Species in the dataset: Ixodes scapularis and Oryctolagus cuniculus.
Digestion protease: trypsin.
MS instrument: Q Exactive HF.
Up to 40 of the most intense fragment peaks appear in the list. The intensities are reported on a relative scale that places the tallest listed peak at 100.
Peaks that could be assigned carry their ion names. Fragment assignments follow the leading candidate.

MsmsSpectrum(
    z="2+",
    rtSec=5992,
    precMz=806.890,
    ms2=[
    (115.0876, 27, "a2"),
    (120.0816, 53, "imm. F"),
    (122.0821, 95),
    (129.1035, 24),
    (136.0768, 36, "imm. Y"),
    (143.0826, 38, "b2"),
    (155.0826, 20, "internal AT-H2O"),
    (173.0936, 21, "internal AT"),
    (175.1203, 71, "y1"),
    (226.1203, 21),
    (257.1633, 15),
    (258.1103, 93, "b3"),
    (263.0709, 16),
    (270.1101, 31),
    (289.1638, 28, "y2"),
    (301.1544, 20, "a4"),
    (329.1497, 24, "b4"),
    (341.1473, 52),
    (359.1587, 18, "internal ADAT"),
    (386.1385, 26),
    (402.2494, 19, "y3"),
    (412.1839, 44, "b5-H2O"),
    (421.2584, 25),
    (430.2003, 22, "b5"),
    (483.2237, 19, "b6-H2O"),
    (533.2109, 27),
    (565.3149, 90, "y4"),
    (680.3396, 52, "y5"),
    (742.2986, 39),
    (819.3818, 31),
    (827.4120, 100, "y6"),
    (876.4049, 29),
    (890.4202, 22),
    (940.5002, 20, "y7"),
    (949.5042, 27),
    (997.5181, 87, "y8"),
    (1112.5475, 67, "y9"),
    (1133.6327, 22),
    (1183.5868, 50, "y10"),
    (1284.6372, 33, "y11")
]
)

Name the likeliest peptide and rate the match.
AADATADGLFDYLNR [99%]

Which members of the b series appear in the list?
b2, b3, b4 and b5.

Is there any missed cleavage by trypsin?
Missed cleavages: none.

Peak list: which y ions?
y1, y2, y3, y4, y5, y6, y7, y8, y9, y10 and y11.